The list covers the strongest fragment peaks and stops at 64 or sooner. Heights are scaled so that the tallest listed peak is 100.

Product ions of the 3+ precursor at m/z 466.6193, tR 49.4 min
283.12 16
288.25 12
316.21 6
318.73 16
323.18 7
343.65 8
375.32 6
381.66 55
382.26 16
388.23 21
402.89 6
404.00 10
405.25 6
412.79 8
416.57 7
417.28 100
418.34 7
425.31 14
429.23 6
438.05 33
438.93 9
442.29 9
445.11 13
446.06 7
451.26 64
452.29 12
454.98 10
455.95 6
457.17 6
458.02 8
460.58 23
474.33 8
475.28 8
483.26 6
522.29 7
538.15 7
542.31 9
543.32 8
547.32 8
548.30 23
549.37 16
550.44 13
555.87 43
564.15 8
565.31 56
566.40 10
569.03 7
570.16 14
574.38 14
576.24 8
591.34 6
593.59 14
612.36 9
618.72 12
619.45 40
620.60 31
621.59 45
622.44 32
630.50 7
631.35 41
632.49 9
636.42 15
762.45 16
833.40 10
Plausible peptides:
* [+304.2071]-GVLGMANK[+304.2071] (very likely, 95%)
Chemical formula: C49[13C]14H110N12[15N]4O16S
Calculated mass: 1396.8358 Da
Explained intensity: 45%
Backbone bonds with an ion: 5 of 7
From protein: Probable inactive peptidyl-prolyl cis-trans isomerase-like 6 (PPIL6, Q8IXY8)
Residues: 241-248
Organism: Homo sapiens
Fragment assignments:
mz,ion
417.28,b6++
451.26,y1
565.31,y2
381.66,b5++
631.35,b4
548.30,y2-NH3
283.12,y2++
762.45,b5
318.73,y3++
636.42,y3
574.38,b3
452.29,y1 isotope
566.40,y2 isotope
833.40,b6
632.49,b4 isotope
412.79,y5++
547.32,y2-H2O
474.33,b7++
316.21,b4++

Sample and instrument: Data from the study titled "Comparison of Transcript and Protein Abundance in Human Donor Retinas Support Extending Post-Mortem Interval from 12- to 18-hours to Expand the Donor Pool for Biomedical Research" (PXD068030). Sampled organism(s): Homo sapiens. Recorded for this sample: material: retina (macular punch inferior to fovea); mixed in multiplex: post-mortem interval 12 h and 18 h, 7 donors; fraction: high pH fraction 32% acetonitrile. Enzymatic digestion was performed using trypsin. Acquisition: CID on Orbitrap Eclipse. Fragment masses are of low resolution, good to about 0.5 m/z.